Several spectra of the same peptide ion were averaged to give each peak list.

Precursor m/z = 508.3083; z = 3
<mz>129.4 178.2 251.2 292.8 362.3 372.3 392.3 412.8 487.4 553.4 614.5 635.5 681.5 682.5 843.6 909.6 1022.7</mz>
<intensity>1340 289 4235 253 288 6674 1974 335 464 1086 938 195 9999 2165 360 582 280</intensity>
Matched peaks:
y4 487.4
y5²⁺ +P 292.8
y6 +P 681.5
y8 +EV 909.6
y9 +L 1022.7
b2 +HL 251.2
b5 +LHL 614.5
b6²⁺ +E 372.3
b7-H2O²⁺ 412.8
y6+i 682.5
Sequence: HLLHLEVPPINLK
Match confidence: 0.99
Modifications: none | Matched intensity: 82%

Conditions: Derived from Zea mays. Fragmentation by HCD. Fragment tolerance: 0.5 m/z.